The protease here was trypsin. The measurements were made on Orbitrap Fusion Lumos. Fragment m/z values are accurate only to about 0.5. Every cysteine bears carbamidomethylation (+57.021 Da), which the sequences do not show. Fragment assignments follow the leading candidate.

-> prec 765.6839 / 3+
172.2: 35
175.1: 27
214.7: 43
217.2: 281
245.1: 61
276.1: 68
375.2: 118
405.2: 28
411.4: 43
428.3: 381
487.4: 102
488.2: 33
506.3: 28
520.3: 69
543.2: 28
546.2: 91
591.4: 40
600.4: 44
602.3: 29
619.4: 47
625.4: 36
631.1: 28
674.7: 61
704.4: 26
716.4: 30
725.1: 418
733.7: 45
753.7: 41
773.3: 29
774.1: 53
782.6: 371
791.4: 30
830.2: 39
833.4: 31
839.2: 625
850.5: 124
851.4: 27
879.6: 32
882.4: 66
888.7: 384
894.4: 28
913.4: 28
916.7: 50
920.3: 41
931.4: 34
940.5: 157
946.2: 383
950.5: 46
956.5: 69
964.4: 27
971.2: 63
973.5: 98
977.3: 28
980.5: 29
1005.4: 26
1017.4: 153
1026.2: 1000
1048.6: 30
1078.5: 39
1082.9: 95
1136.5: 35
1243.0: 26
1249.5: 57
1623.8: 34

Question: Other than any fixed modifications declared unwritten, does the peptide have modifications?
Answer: None to report.

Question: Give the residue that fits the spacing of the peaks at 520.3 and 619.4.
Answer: Taking the difference yields 99.1, in agreement with valine (V), residue mass 99.1.

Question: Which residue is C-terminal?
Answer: It is arginine (R).

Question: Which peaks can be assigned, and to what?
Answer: 175.1 y1; 428.3 y3; 214.7 y3++; 600.4 y5; 973.5 y8; 487.4 y8++; 674.7 y12++; 725.1 y13++; 782.6 y14++; 839.2 y15++; 888.7 y16++; 946.2 y17++; 1026.2 y18++; 1082.9 y19++; 245.1 b2; 405.2 b3; 520.3 b4; 619.4 b5; 1136.5 b10; 411.4 y3-NH3; 956.5 y8-NH3; 217.2 a2

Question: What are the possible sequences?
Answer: MICDVIDTSTGEPFEGDPRR (prob. 99%)

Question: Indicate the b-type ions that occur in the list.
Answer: b2, b3, b4, b5 and b10.